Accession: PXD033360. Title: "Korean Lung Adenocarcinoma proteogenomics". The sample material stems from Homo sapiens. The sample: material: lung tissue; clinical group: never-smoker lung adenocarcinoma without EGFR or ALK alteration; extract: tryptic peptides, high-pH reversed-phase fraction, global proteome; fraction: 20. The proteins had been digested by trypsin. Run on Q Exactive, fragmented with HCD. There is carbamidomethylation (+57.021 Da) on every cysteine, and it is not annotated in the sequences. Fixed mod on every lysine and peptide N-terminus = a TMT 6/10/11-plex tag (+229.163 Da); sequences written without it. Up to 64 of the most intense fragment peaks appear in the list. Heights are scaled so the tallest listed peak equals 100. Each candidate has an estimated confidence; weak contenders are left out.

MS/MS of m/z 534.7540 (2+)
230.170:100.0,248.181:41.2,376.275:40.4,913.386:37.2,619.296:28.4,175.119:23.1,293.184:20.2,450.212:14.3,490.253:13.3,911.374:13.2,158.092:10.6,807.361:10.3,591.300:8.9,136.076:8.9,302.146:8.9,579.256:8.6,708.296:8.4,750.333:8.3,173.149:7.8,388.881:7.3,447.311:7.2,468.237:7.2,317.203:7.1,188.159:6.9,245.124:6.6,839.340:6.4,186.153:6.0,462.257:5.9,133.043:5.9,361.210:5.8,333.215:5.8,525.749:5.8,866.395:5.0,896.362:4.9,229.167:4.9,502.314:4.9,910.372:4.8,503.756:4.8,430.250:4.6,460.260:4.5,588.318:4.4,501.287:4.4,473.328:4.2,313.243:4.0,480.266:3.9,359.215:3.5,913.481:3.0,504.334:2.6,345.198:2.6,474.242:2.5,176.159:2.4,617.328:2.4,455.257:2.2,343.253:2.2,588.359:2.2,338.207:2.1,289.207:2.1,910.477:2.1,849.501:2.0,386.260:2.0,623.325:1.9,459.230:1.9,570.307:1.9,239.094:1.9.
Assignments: 230.170 = intact tag; 619.296 = b3; 175.119 = y1; 450.212 = y4; 490.253 = b2; 158.092 = y1-NH3; 807.361 = b5; 591.300 = a3; 302.146 = y3-NH3; 579.256 = y5; 708.296 = y6; 750.333 = b4; 245.124 = y2-NH3; 462.257 = a2; 361.210 = b1; 333.215 = a1; 525.749 = parent-H2O++
Peptide call: MEEMGSR
Est. probability: 99%
Modified residues: only the fixed ones; Elemental formula: C39[13C]4H74N11[15N]O15S2; Monoisotopic mass: 1067.4943 Da; Mass error: -0.8 ppm; Matched intensity: 46%; Bonds covered: 6 of 6; Neutral mass: 1067.493 Da